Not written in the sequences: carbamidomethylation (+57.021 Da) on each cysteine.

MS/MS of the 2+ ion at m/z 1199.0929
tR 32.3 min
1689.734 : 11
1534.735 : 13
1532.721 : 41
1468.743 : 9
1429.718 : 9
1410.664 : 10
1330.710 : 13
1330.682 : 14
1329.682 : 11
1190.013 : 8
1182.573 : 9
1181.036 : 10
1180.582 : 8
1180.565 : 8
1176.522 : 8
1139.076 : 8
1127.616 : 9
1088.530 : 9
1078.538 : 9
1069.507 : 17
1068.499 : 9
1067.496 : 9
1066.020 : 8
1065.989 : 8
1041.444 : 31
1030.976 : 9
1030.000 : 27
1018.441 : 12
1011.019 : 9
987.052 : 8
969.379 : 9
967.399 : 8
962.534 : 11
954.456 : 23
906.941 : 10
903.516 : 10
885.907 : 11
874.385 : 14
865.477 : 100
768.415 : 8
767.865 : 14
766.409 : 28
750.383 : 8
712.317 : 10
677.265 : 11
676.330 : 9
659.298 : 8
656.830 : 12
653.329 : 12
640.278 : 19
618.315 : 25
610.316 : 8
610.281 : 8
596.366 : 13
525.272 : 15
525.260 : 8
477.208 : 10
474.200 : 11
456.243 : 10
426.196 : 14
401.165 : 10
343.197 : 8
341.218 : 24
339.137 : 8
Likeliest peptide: GAIVPAQEVPPPTVPM(ox)DYSWAR
Confidence in the match: 90%
Theoretical neutral mass: 2396.1835 Da
Cleavages seen: 6 of 21
Protein: ATP-citrate synthase (Acly, Q91V92)
Position in protein: 798-819
Measured neutral mass: 2396.171 Da
Assignments:
y8	1041.444
y13	1532.721
y19++	1078.538
b4	341.218
b8	766.409
b9	865.477
b10	962.534
int. PAQE	426.196

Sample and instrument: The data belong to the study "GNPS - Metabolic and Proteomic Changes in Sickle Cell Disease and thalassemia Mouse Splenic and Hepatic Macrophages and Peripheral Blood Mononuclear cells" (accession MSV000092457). The sample analysed here came from Mus musculus. The study asks how macrophage metabolism and proteome are reprogrammed in two mouse models of beta-globin disorders: Berkeley sickle cell mice (Berk-ss) and beta-thalassemia mice (Hbbth3/+). Both are compared with background C57BL6/J mice. Spleen macrophages, liver macrophages and peripheral blood mononuclear cells were profiled by metabolomics and proteomics. Conditions of this sample: material: spleen macrophages; health: beta-thalassemia; genotype: Hbbth3/+ (heterozygous beta1/beta2 globin deletion). The digesting enzyme was trypsin. The mass spectrometer was timsTOF Pro 2.